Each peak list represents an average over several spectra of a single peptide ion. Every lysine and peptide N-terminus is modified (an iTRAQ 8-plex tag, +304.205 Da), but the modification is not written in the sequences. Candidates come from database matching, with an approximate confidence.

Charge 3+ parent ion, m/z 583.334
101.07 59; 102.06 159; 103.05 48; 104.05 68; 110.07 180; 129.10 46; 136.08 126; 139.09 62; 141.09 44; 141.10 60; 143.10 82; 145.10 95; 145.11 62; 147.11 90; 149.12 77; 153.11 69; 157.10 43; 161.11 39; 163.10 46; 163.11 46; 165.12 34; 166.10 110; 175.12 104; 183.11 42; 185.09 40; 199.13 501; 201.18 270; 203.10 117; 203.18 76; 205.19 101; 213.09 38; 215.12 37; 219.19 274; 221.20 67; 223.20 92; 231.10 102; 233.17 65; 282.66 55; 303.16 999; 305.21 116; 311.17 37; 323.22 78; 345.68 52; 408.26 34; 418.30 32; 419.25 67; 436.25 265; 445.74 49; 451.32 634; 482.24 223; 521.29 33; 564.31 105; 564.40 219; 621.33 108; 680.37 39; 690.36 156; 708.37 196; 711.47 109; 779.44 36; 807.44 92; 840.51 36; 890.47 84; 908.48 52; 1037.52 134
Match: MQGSVTEFLK
Posterior probability: 99%
Also possible: none
Modifications: only the fixed ones
Elemental formula: C64[13C]14H130N18[15N]2O22S
Calculated monoisotopic mass: 1746.9800 Da
Stretches of unproven order: none
What each peak is:
451.32 y1
564.40 y2
711.47 y3
840.51 y4
436.25 b1
564.31 b2
621.33 b3
708.37 b4
807.44 b5
908.48 b6
1037.52 b7
690.36 b4-H2O
890.47 b6-H2O
408.26 a1
680.37 a4
779.44 a5
101.07 immonium Q
102.06 immonium E
104.05 immonium M
305.21 whole tag

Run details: The sample originates from Escherichia coli. Frag. method: HCD.